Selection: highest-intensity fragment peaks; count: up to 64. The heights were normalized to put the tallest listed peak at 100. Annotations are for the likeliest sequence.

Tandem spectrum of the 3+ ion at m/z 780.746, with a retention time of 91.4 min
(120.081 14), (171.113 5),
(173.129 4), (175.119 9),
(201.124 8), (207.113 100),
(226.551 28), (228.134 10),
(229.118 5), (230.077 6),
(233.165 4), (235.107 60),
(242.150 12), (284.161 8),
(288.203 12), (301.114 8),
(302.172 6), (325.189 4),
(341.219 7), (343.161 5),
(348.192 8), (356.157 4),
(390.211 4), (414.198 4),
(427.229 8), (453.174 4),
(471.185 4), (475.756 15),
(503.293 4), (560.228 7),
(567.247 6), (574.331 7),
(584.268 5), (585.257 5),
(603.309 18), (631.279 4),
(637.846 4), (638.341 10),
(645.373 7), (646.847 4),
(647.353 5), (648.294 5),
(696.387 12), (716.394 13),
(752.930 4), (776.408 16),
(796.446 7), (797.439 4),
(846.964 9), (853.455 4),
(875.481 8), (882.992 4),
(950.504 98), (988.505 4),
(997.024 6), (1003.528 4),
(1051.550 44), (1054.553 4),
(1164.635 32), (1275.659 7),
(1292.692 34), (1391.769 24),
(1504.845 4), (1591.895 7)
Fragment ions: 175.119 = y1 +R, 288.203 = y2 +I, 603.309 = y5 +GEE, 716.394 = y6 +L, 853.455 = y7 +H, 427.229 = y7++, 950.504 = y8 +P, 475.756 = y8++, 1051.550 = y9 +T, 1164.635 = y10 +L, 1292.692 = y11 +Q, 646.847 = y11++, 1391.769 = y12 +V, 696.387 = y12++, 1504.845 = y13 +I, 752.930 = y13++, 1591.895 = y14 +S, 796.446 = y14++, 846.964 = y15++ +T, 997.024 = y18++ +DNA, 235.107 = b2 +SF, 348.192 = b3 +L, 648.294 = b6 +DNA, 1275.659 = y11-NH3, 637.846 = y11-H2O++, 638.341 = y11-NH3++, 988.505 = y18-NH3++, 560.228 = b5-NH3, 631.279 = b6-NH3, 207.113 = a2, 171.113 = int LG, 173.129 = int SI-CO, 201.124 = int SI, 228.134 = int VQ, 229.118 = int LD, 230.077 = int DN, 242.150 = int QL, 284.161 = int TSI-H2O, 301.114 = int DNA, 302.172 = int TSI, 341.219 = int IVQ, 343.161 = int LDN, 414.198 = int LDNA, 120.081 = imm(F), 647.353 = y11++ isotope
Sequence: SFLDNATSIVQLTPHLGEEIR
Confidence: 99%
PTMs: none
Elemental formula: C103H166N28O34
Calculated monoisotopic mass: 2339.2121 Da
Matched intensity: 84%
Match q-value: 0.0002
Neutral mass: 2339.216 Da

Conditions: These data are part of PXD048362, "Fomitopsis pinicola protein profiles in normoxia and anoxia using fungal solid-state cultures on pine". Source organism: Fomitopsis pinicola. The enzyme used for digestion was trypsin. The mass spectrometer used for acquisition was Orbitrap Exploris 480.